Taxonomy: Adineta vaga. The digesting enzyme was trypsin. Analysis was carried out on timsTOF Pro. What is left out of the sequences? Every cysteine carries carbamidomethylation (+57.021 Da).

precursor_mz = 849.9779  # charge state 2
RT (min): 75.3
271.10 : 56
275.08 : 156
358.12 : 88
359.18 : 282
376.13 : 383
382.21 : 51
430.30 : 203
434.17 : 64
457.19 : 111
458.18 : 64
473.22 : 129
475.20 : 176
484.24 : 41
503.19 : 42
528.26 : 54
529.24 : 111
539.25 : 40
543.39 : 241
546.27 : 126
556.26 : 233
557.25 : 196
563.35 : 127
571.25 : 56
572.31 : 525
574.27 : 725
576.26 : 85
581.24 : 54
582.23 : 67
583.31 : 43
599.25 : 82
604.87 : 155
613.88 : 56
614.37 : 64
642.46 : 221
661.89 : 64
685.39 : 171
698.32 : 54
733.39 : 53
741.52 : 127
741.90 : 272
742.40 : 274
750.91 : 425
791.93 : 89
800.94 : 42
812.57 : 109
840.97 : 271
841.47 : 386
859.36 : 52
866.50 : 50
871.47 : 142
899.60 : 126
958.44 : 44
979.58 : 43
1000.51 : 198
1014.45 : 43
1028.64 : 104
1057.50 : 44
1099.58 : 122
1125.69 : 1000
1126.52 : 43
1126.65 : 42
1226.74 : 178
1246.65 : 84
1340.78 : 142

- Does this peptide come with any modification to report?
  Modifications to report: none.

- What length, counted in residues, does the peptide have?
  Number of residues: 16.

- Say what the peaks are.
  [(430.30, "y4"), (543.39, "y5 +L"), (642.46, "y6 +V"), (741.52, "y7 +V"), (812.57, "y8 +A"), (899.60, "y9 +S"), (1028.64, "y10 +E"), (1125.69, "y11 +P"), (563.35, "y11++"), (1226.74, "y12 +T"), (613.88, "y12++"), (1340.78, "y13 +N"), (750.91, "y14++ +C"), (359.18, "b3 +VVC"), (473.22, "b4 +N"), (574.27, "b5 +T"), (958.44, "b9"), (1057.50, "b10 +V"), (604.87, "y12-H2O++"), (661.89, "y13-H2O++"), (741.90, "y14-H2O++"), (742.40, "y14-NH3++"), (791.93, "y15-NH3++"), (556.26, "b5-H2O"), (557.25, "b5-NH3"), (546.27, "a5"), (840.97, "p-H2O++"), (841.47, "p-NH3++"), (275.08, "internal-CN"), (358.12, "internal-CNT-H2O"), (376.13, "internal-CNT"), (475.20, "internal-VCNT"), (484.24, "internal-PESAV"), (583.31, "internal-PESAVV"), (614.37, "y12++ isotope")]

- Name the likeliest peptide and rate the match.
  VVCNTPESAVVLGLLK
Confidence: 0.99

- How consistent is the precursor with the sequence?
  theoretical_mz=849.9766; error=+1.6 ppm.

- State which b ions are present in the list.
  b3, b4, b5, b9 and b10.